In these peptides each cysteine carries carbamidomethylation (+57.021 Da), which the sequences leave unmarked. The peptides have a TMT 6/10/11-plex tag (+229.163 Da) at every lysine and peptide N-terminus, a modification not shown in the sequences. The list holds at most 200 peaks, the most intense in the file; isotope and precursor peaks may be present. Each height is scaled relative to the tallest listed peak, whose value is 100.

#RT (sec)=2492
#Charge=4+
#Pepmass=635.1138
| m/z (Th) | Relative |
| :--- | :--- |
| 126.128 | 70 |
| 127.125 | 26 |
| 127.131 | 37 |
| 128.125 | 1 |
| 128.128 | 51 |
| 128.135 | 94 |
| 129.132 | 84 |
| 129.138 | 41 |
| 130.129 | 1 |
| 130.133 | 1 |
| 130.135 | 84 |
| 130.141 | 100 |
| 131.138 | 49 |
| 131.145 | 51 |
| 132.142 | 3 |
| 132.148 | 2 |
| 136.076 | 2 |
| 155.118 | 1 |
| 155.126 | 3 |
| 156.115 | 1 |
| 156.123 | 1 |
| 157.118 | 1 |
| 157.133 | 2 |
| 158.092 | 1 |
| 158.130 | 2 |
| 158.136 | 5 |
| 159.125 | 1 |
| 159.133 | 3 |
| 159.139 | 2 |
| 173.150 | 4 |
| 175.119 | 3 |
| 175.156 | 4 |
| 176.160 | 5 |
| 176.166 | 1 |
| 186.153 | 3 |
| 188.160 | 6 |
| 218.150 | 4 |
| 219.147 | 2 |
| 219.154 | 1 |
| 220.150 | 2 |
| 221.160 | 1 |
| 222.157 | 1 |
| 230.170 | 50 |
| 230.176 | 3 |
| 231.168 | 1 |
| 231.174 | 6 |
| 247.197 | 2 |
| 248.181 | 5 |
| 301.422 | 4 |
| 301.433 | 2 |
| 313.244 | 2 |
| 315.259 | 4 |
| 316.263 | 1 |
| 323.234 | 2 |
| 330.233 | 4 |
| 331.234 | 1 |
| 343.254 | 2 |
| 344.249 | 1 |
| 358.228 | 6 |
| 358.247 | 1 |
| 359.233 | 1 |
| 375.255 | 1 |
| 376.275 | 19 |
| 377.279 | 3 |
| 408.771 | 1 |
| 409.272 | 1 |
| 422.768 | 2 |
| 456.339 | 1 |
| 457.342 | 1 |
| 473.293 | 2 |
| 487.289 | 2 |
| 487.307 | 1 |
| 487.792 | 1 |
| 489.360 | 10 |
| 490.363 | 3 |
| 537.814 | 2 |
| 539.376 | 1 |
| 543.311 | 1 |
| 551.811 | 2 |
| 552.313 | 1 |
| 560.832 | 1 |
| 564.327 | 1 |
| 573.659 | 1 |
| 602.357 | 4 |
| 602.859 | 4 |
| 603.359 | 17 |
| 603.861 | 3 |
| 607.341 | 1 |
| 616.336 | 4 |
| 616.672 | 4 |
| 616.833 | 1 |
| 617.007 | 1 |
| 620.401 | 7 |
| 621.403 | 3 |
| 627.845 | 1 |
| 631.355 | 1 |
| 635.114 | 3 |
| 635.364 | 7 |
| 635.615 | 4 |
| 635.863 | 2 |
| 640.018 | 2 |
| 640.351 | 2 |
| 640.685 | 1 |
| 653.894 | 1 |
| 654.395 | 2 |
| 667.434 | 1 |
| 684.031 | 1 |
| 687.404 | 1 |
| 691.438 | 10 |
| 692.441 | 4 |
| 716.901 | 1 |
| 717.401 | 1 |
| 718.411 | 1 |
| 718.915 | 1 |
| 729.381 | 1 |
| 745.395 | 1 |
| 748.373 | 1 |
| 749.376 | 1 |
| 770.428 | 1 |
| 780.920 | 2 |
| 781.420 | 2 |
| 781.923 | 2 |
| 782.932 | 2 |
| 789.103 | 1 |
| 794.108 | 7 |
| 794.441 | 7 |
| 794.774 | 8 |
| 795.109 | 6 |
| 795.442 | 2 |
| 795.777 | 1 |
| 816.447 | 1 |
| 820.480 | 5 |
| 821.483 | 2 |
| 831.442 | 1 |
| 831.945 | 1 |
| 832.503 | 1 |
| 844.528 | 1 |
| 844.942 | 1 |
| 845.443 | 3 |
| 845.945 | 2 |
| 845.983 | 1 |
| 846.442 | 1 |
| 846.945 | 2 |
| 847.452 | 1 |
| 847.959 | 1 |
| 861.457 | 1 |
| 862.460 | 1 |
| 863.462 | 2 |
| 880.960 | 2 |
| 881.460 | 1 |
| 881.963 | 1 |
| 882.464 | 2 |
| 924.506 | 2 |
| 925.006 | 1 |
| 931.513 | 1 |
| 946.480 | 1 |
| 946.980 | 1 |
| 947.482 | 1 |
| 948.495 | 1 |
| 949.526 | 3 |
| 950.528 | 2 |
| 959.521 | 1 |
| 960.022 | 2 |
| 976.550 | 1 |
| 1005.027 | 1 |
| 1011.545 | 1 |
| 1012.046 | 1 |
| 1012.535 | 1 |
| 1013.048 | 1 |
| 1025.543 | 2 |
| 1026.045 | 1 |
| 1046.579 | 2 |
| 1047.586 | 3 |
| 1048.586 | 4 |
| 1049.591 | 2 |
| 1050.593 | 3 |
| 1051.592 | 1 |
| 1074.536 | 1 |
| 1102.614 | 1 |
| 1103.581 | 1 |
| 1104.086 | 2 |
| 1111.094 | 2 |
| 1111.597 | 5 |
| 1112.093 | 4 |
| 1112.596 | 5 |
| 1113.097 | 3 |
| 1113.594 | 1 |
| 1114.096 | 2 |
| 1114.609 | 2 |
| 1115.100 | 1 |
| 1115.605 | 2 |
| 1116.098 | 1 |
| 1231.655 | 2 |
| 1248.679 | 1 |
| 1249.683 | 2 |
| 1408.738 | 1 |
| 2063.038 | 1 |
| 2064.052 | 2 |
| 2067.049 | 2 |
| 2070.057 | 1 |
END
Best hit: QKEEEEKEEAMLK
Conf.: firm, 99%
Modifications: only the fixed ones; Elemental formula: C99[13C]16H193N21[15N]4O35S; Monoisotopic mass: 2536.4230 Da; Error: +1.2 ppm; Explained intensity: 76%
Identified fragments: 376.275: y1 +K; 489.360: y2 +L; 620.401: y3 +M; 691.438: y4 +A; 820.480: y5 +E; 949.526: y6 +E; 653.894: y7++ +K; 358.228: b1 +Q; 358.247: b2++ +K; 844.528: b3 +E; 422.768: b3++; 487.289: b4++ +E; 1102.614: b5 +E; 551.811: b5++; 1231.655: b6 +E; 616.336: b6++; 959.521: b10++; 640.018: b10+++; 931.513: y6-H2O; 330.233: a1; 635.114: parent++++; 745.395: KEEE internal; 230.170: cleaved tag; 126.128: reporter; 127.125: reporter; 127.131: reporter; 128.125: reporter; 128.128: reporter; 128.135: reporter; 129.132: reporter; 129.138: reporter; 130.129: reporter; 130.133: reporter; 130.135: reporter; 130.141: reporter; 131.138: reporter; 131.145: reporter; 132.142: reporter 13C; 132.148: reporter 13C; 231.174: cleaved tag 13C; 331.234: a1 13C; 359.233: b1 13C; 377.279: y1 13C; 487.792: b4++ 13C; 490.363: y2 13C; 552.313: b5++ 13C; 616.833: b6++ 13C; 621.403: y3 13C; 635.364: parent++++ 13C; 635.615: parent++++ 13C2; 635.863: parent++++ 13C3; 640.351: b10+++ 13C; 640.685: b10+++ 13C2; 654.395: y7++ 13C; 692.441: y4 13C; 821.483: y5 13C; 950.528: y6 13C; 960.022: b10++ 13C

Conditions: Sample source (organism): Mus musculus. Conditions of this sample: run type: fraction series; material: hippocampus; time: 12 months of age; extract: RIPA-insoluble fraction (8 M urea, 2% SDS); tmt mix: wild type and N40K transgenic; fraction: 32. Digest: trypsin. Fragmentation: HCD; instrument: Q Exactive HF.